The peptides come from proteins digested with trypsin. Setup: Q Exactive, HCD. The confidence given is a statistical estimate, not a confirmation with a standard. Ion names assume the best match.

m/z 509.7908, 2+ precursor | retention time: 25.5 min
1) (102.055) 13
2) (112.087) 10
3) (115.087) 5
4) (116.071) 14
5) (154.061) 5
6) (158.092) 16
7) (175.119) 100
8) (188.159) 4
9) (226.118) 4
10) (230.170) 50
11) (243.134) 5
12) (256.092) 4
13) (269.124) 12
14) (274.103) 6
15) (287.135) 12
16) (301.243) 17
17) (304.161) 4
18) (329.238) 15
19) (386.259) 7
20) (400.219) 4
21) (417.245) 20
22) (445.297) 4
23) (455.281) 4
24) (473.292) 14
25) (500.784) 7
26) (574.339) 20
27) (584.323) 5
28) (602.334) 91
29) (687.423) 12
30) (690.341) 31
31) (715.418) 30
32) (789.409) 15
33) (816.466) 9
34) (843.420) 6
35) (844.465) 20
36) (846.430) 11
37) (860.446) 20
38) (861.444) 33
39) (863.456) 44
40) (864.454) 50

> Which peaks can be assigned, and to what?
175.12 [y1] | 304.16 [y2] | 417.25 [y3] | 690.34 [y6] | 329.24 [b1] | 386.26 [b2] | 473.29 [b3] | 602.33 [b4] | 715.42 [b5] | 844.47 [b6] | 158.09 [y1-NH3] | 287.14 [y2-NH3] | 400.22 [y3-NH3] | 455.28 [b3-H2O] | 584.32 [b4-H2O] | 301.24 [a1] | 445.30 [a3] | 574.34 [a4] | 687.42 [a5] | 816.47 [a6] | 500.78 [precursor-H2O++] | 243.13 [internal EI] | 256.09 [internal GSE-H2O] | 274.10 [internal GSE] | 102.06 [imm E] | 112.09 [imm R-NH3] | 230.17 [whole tag]

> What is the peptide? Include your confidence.
1) [TMT6plex]-VGSEIER, 99%